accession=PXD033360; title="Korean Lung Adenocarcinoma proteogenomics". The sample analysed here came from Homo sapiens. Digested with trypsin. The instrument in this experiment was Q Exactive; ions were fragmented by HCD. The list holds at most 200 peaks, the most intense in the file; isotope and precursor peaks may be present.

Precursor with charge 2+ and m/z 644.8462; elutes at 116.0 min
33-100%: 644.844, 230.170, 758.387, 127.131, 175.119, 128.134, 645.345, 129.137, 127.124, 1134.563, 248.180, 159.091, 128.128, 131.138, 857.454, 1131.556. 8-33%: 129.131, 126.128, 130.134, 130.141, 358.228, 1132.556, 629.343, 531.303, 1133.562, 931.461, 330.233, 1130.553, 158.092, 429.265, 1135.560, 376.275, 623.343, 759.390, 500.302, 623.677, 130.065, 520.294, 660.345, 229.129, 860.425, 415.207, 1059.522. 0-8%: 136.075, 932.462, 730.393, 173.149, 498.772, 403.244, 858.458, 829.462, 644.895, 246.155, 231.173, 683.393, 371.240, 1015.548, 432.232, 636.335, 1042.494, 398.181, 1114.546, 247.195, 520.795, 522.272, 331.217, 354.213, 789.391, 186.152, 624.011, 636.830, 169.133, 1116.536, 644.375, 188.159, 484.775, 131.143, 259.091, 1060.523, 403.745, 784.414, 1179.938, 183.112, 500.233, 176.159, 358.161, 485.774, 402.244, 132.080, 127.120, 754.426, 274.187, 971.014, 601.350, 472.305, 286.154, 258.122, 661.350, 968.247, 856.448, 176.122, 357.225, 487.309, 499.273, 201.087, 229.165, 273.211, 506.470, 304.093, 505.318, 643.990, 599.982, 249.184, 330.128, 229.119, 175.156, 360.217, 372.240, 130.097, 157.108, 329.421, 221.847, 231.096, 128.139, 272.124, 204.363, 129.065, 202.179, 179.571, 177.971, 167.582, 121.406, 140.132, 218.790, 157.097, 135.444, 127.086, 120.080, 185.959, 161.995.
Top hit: [+229.1629]-QAAEEVWAR (99%)
PTMs: a TMT 6/10/11-plex tag on the N-terminus | Formula: C54[13C]4H90N15[15N]O17 | Precursor error: +0.3 ppm | Share of listed intensity explained: 71% | Protein's organism: Homo sapiens | Measured neutral mass: 1287.678 Da
Peaks accounted for: 644.844 precursor++; 230.170 tag ion; 758.387 b5; 127.131 reporter; 175.119 y1; 128.134 reporter; 645.345 precursor++ M+1; 129.137 reporter; 127.124 reporter; 159.091 imm. W; 128.128 reporter; 131.138 reporter; 857.454 b6; 129.131 reporter; 126.128 reporter; 130.134 reporter; 130.141 reporter; 358.228 b1; 629.343 b4; 531.303 y4; 931.461 y8; 330.233 a1; 158.092 y1-NH3; 429.265 b2; 759.390 b5 M+1; 500.302 b3; 660.345 y5; 229.129 y2-NH3; 860.425 y7; 415.207 y3-NH3; 932.462 y8 M+1; 730.393 a5; 858.458 b6 M+1; 829.462 a6; 246.155 y2; 231.173 tag ion M+1; 432.232 y3; 636.335 precursor-NH3++; 789.391 y6; 131.143 reporter; 259.091 int. EE; 358.161 int. EEV; 127.120 reporter; 601.350 a4; 472.305 a3; 286.154 int. VW; 258.122 int. WA; 661.350 y5 M+1; 176.122 y1 M+1; 201.087 int. AE; 330.128 int. AEE; 229.119 int. EV; 157.108 y1-H2O; 231.096 int. EE-CO; 128.139 reporter; 272.124 int. AAE